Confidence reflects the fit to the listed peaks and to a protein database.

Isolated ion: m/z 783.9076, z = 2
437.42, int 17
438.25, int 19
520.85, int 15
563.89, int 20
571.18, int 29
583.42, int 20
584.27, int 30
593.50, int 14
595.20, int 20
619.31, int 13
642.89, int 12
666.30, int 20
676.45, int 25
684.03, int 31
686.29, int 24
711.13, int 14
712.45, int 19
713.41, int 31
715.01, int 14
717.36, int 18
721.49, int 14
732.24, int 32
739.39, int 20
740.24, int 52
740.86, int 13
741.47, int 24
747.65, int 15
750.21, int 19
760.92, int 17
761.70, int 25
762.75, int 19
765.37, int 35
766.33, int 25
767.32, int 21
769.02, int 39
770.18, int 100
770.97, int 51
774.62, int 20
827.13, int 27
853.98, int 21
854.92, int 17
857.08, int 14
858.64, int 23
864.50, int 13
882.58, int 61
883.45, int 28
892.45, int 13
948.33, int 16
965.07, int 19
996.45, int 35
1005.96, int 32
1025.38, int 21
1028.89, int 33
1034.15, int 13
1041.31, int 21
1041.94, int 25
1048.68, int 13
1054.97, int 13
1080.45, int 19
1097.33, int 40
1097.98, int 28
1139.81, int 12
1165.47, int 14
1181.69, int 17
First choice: ASILWLIGENC(cam)ER(+6)
Probability: 98%
Modifications: carbamidomethylation on C11 and a heavy SILAC label on R13
Theoretical neutral mass: 1565.7967 Da
Species: Mus musculus
Observed mass: 1565.801 Da
Fragment ions: 571.18 = b5 | 584.27 = y4 | 666.30 = b6-H2O | 713.41 = y5 | 770.18 = y6 | 996.45 = y8 | 1080.45 = b10-NH3 | 1097.33 = b10

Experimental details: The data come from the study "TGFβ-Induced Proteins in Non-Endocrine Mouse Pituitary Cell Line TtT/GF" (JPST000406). The sample derives from Mus musculus. Recorded for this sample: strain: TtT/GF; material: cultured cells; silac mix: vehicle (light) and SB431542 TGFβ receptor I inhibitor (heavy); fraction: fraction 5. The digestion used trypsin. MS/MS acquired on LTQ Orbitrap. Fragment tolerance: 0.5 m/z.